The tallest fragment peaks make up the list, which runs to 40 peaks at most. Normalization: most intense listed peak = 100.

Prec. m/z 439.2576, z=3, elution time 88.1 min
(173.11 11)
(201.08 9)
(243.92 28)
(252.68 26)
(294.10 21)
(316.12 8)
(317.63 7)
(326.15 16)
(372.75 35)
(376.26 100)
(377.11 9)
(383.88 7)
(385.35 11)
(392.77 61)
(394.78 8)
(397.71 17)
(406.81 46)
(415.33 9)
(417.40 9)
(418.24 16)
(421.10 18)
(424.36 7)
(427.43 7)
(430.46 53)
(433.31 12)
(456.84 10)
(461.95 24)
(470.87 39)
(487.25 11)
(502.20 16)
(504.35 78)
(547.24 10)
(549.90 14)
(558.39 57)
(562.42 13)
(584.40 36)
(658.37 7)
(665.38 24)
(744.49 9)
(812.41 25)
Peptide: SLVHDLFQK[+229.1629] (prob. 0.95)
Mods: a TMT 6/10/11-plex tag on K9
Chemical formula: C58[13C]4H99N14[15N]O16
Precursor mass error: +0.8 ppm
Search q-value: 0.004
Taxon: Homo sapiens
Stretches of unproven order: S1-L2, V3-L6
Fragment matches:
y1 +K[+229.1629]: 376.26
y2 +Q: 504.35
y2^2+: 252.68
y7^2+: 558.39
y7^3+: 372.75
b2 +SL: 201.08
b6: 665.38
b7 +F: 812.41
b7^2+: 406.81
b8^2+ +Q: 470.87
y2-NH3: 487.25
b7-H2O^2+: 397.71
b8-H2O^2+: 461.95
a2: 173.11
precursor-H2O^3+: 433.31
y1 isotope: 377.11

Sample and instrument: Source species: Homo sapiens. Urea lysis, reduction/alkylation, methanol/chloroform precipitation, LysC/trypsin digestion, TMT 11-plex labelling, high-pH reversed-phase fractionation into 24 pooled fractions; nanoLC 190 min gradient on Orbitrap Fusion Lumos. Recorded for this sample: run type: fraction series; strain: Jurkat; material: cells; health: T-cell acute lymphoblastic leukemia cell line; time: 4 hours; tmt channels: vehicle (DMSO) x3, ALV1 1 µM, ALV2 1 µM; fraction: 7. Digestion: trypsin. Instrument used: Orbitrap Fusion Lumos. Fragmentation used: CID. Fragment m/z values are accurate only to about 0.5.